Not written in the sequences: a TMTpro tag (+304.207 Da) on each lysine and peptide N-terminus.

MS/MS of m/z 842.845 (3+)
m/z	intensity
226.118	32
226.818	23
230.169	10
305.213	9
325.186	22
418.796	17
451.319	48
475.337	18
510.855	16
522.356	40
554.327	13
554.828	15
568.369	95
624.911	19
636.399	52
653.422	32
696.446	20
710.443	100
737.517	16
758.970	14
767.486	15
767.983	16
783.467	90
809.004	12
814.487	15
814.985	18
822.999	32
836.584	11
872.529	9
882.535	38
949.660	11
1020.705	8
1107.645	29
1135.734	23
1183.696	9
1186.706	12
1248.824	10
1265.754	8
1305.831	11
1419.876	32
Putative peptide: KVLADIGNPQVFNAK (99%)
Modified residues: only the fixed ones | Intensity explained: 88% | Bonds covered: 14 of 14 | Measured neutral mass: 2525.513 Da | Order not shown by the fragments: none
Annotated peaks: {"y1+": 451.32, "y2+": 522.36, "y3+": 636.40, "y4+": 783.47, "y5+": 882.54, "y7+": 1107.65, "y7++": 554.33, "b1+": 737.52, "b2+": 836.58, "b2++": 418.80, "b3+": 949.66, "b3++": 475.34, "b4+": 1020.71, "b4++": 510.86, "b5+": 1135.73, "b5++": 568.37, "b6+": 1248.82, "b6++": 624.91, "b7+": 1305.83, "b7++": 653.42, "b8+": 1419.88, "b8++": 710.44, "b9++": 758.97, "b10++": 823.00, "b11++": 872.53, "b10-NH3++": 814.49, "internal PQ": 226.12, "internal PQV": 325.19, "whole tag": 305.21, "y7++ isotope": 554.83, "b10-NH3++ isotope": 814.99}

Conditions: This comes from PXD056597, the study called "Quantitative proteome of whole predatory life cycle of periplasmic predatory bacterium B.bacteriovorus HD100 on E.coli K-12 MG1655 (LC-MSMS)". The biological material was derived from Bdellovibrio bacteriovorus HD100. Proteolytic enzyme: trypsin. The data come from Orbitrap Fusion Lumos.